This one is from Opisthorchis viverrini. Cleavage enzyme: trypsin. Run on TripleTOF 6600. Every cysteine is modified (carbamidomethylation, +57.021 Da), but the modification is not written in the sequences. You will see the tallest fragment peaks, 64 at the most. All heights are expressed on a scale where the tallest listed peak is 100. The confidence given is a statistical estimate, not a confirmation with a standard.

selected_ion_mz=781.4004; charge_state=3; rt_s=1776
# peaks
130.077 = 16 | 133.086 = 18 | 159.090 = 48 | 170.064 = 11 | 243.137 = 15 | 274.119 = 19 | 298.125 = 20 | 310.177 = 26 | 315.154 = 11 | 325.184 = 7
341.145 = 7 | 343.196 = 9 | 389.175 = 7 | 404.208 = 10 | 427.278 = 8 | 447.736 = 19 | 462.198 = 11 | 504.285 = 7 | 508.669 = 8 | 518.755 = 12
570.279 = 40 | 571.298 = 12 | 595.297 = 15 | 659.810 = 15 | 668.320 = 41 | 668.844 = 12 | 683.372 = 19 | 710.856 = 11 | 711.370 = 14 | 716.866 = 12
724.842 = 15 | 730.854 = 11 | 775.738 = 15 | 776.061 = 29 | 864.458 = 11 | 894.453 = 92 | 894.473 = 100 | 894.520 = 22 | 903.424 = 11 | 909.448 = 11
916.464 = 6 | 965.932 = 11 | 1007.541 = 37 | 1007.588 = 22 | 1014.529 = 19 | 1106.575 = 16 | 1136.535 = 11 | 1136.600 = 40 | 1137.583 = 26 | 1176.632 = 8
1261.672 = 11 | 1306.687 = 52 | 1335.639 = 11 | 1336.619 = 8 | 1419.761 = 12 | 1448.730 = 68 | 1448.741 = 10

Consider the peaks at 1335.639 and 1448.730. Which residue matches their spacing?
Measured gap 113.091 versus residue mass 113.084: a match to leucine or isoleucine (L/I).

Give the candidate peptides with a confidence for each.
WQNDKHNLGLELPNLPYYK
Confidence in the match: secure

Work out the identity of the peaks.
[(310.177, "y2"), (570.279, "y4"), (683.372, "y5"), (894.473, "y7"), (447.736, "y7^2"), (1007.541, "y8"), (504.285, "y8^2"), (1136.600, "y9"), (1306.687, "y11"), (1419.761, "y12"), (1014.529, "y17^2"), (315.154, "b2"), (462.198, "b7^2"), (518.755, "b8^2"), (1335.639, "b11"), (668.320, "b11^2"), (1448.730, "b12"), (724.842, "b12^2"), (298.125, "b2-NH3"), (595.297, "b10-NH3^2"), (659.810, "b11-NH3^2"), (775.738, "precursor-NH3^3"), (243.137, "internal LE"), (325.184, "internal LPN"), (159.090, "immonium W"), (776.061, "precursor-NH3^3 iso1")]

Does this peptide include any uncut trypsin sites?
The sequence shows 1: after K5.